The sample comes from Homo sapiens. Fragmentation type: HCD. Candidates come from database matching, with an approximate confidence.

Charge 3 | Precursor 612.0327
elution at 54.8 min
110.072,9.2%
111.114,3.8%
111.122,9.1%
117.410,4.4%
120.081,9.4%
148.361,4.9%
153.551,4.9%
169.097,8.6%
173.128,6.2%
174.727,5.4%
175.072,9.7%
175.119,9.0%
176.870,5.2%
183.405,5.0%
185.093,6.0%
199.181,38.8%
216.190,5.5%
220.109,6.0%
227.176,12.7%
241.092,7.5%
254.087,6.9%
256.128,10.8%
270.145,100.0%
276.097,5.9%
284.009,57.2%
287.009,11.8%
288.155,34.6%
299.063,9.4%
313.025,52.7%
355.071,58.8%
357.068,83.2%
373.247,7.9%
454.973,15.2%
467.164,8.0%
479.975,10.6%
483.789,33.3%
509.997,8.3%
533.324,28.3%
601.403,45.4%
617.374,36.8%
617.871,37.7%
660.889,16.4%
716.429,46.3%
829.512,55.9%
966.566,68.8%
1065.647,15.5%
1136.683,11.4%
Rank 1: SSIILSPAVHLDLLSLR, 99%
Modifications: none
Formula: C83H144N22O24
Precursor mass error: +2.1 ppm
Bond coverage: 11 of 16
From protein: Macrosialin (CD68, P34810)
Location: 280-296
Species: Homo sapiens
Residues whose order the peaks leave open: L13-L16
Ion assignments:
- 110.072: immonium H
- 169.097: PA internal
- 175.072: b2+
- 175.119: y1+
- 185.093: SP internal
- 199.181: II-CO internal
- 227.176: II internal
- 256.128: SPA internal
- 270.145: b3-H2O+
- 288.155: b3+
- 483.789: y8++
- 533.324: y9++
- 601.403: y5+
- 617.374: y11++
- 617.871: y11++ isotope
- 660.889: y12++
- 716.429: y6+
- 829.512: y7+
- 966.566: y8+
- 1065.647: y9+
- 1136.683: y10+